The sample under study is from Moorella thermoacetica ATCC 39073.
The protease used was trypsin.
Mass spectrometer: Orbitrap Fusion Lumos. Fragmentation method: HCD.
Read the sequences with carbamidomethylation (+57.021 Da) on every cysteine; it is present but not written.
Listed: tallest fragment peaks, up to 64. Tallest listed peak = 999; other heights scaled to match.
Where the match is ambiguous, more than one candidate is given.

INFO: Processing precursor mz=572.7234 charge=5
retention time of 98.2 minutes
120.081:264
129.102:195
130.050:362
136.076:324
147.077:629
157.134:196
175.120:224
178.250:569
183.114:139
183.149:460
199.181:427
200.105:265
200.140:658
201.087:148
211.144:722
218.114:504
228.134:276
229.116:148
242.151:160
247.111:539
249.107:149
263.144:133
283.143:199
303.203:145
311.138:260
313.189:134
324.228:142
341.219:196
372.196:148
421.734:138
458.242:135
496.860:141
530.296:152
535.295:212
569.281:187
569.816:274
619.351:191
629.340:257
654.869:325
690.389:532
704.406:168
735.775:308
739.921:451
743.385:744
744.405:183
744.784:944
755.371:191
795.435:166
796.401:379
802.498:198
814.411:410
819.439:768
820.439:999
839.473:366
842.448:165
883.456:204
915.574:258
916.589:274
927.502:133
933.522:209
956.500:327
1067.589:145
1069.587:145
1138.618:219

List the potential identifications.
#1 VREPFNVNLLAQVAAVAALKDEAHVGK (0.99)

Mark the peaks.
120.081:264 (b2-NH3 2+)
129.102:195 (y1-H2O)
130.050:362 (?)
136.076:324 (?)
147.077:629 (?)
157.134:196 (?)
175.120:224 (?)
178.250:569 (?)
183.114:139 (?)
183.149:460 (?)
199.181:427 (?)
200.105:265 (?)
200.140:658 (?)
201.087:148 (?)
211.144:722 (?)
218.114:504 (?)
228.134:276 (?)
229.116:148 (?)
242.151:160 (int. VAA)
247.111:539 (?)
249.107:149 (?)
263.144:133 (?)
283.143:199 (?)
303.203:145 (y3)
311.138:260 (?)
313.189:134 (int. LAQ)
324.228:142 (?)
341.219:196 (int. NLL)
372.196:148 (b6 2+)
421.734:138 (b7 2+)
458.242:135 (int. PFNV)
496.860:141 (?)
530.296:152 (?)
535.295:212 (b9 2+)
569.281:187 (?)
569.816:274 (y11 2+)
619.351:191 (y12 2+)
629.340:257 (b5)
654.869:325 (y13 2+)
690.389:532 (y14 2+)
704.406:168 (?)
735.775:308 (?)
739.921:451 (y15 2+)
743.385:744 (b6)
744.405:183 (?)
744.784:944 (?)
755.371:191 (y7)
795.435:166 (y16-NH3 2+)
796.401:379 (?)
802.498:198 (?)
814.411:410 (?)
819.439:768 (?)
820.439:999 (?)
839.473:366 (y17 2+)
842.448:165 (b7)
883.456:204 (y8)
915.574:258 (?)
916.589:274 (?)
927.502:133 (?)
933.522:209 (?)
956.500:327 (b8)
1067.589:145 (y10)
1069.587:145 (b9)
1138.618:219 (y11)

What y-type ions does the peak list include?
y3, y7, y8, y10, y11, y12, y13, y14, y15 and y17.

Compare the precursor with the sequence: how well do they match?
The mass error is +1.4 ppm, as the calculated m/z is 572.7226.